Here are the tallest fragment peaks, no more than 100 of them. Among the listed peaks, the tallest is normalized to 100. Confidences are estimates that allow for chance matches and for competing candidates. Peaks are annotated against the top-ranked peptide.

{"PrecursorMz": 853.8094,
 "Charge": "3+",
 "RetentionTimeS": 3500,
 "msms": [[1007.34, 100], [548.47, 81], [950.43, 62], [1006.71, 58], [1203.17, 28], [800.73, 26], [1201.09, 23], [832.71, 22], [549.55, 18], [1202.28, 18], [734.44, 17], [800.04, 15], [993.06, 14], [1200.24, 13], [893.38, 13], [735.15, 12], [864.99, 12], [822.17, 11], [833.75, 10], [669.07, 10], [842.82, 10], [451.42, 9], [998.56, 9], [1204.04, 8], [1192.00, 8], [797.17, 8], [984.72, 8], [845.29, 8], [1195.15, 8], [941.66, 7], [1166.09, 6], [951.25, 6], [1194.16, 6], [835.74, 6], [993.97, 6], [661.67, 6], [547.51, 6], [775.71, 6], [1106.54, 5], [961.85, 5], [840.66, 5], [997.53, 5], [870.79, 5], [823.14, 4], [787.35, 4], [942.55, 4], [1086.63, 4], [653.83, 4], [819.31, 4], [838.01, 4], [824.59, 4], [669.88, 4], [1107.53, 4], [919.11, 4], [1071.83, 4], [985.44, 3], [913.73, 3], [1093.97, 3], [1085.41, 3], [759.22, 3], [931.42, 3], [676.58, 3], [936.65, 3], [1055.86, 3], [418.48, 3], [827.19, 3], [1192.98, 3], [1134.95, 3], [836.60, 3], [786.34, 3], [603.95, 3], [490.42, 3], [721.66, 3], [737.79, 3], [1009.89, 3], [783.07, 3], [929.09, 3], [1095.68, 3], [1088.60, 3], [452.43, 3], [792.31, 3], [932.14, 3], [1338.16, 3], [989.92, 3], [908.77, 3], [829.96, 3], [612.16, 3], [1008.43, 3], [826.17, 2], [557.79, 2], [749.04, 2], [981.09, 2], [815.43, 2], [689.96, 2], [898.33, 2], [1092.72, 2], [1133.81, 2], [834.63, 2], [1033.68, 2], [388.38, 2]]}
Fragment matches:
y1 +K(+304.21) 451.42
y2 +P 548.47
y3 +L 661.67
y4 +N 775.71
y7 +MEG 1092.72
b1 +(+304.21)-L 418.48
b6++ 669.07
b8++ +MM 800.04
b10++ +EG 893.38
b11++ +N 950.43
b12++ +L 1006.71
y5 or b2-H2O 832.71
y1 M+1 452.43
y2 M+1 549.55
Putative IDs:
- (+304.21)-LK(+304.21)ENENMMEGNLPK(+304.21) (very high)
Modified residues: a TMTpro tag on the N-terminus, a TMTpro tag on K2 and a TMTpro tag on K14
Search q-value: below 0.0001
Species: Homo sapiens
Measured neutral mass: 2558.406 Da
Residues whose order the peaks leave open: K2-N6, E9-G10

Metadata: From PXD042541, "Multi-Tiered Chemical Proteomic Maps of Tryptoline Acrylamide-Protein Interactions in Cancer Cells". Taxonomy: Homo sapiens. Sample details: strain: Ramos; material: cells. Proteolysis: trypsin. The technique used to fragment the peptides was CID. Low-resolution MS/MS; allow 0.5 m/z on fragment masses.